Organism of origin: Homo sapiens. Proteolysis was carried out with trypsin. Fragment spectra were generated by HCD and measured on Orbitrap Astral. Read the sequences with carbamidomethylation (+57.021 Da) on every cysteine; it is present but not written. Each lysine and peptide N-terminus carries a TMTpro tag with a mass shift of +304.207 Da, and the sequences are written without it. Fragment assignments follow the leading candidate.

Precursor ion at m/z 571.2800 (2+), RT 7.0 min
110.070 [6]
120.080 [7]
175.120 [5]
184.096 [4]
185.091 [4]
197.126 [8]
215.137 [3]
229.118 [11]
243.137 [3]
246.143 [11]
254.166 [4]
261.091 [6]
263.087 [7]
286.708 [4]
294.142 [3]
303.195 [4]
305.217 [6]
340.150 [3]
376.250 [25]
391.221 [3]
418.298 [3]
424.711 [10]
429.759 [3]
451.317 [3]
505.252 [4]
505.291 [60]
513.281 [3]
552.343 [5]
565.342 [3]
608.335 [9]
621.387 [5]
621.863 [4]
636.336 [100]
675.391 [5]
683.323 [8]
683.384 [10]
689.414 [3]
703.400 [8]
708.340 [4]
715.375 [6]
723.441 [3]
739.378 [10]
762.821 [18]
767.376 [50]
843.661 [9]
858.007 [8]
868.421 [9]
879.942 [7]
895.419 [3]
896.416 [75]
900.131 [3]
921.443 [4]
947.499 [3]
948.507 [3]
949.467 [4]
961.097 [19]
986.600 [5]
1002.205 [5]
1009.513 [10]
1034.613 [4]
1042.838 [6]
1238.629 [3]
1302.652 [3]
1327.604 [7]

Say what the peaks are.
| m/z | ion |
|---|---|
| 229.12 | y(2)-NH3+ |
| 246.14 | y(2)+ |
| 261.09 | EM internal |
| 263.09 | MM internal |
| 376.25 | b(1)+ |
| 505.29 | b(2)+ |
| 608.34 | a(3)+ |
| 636.34 | b(3)+ |
| 739.38 | a(4)+ |
| 767.38 | b(4)+ |
| 868.42 | a(5)+ |
| 896.42 | b(5)+ |
| 1009.51 | b(6)+ |

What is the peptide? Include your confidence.
AEMMELN (probable)

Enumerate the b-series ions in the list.
b1, b2, b3, b4, b5 and b6.